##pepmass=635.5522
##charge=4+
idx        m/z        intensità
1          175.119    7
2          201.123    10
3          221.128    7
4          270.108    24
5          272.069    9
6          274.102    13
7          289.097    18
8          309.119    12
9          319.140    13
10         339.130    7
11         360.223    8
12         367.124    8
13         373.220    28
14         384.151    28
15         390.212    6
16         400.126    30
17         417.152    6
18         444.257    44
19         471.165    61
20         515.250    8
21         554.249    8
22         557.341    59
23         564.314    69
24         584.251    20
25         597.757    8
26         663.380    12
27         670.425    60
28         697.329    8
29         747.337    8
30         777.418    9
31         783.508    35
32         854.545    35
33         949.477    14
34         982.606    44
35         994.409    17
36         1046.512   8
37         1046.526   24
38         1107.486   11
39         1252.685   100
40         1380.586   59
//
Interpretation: SVEM[Oxidation]HHEQLSEGLPGDNVGFNVK, probable
Modifications: oxidation on M4 | Formula: C108H167N31O38S | Explained intensity: 35% | Bond coverage: 10 of 22 | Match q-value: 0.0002 | Neutral mass: 2538.180 Da | Residues whose order the peaks leave open: S1-Q8, E11-G12, G15-D16, G19-F20, N21-K23
Assigned peaks:
- internal PGD, 270.108
- internal SEG, 274.102
- internal GFN, 319.140
- y_3+, 360.223
- internal PGDN, 384.151
- y_10-NH3++, 515.250
- b_9++, 554.249
- y_5+, 564.314
- b_10++, 597.757
- y_6+, 663.380
- b_13++, 747.337
- y_7+, 777.418
- y_9+, 949.477
- b_8+, 994.409
- y_10+, 1046.526
- b_9+, 1107.486
- b_12+, 1380.586

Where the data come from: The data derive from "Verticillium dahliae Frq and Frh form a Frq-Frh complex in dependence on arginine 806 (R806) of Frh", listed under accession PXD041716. The specimen is from Verticillium dahliae JR2. Sample details: strain: JR2; material: mycelium; medium: simulated xylem medium; time: 2 days; extract: GFP pull-down eluate. Enzyme used for proteolysis: trypsin. Instrument for these spectra: Q Exactive HF. The peak lists were processed by MaxQuant, which moves fragments of known charge to their 1+ m/z.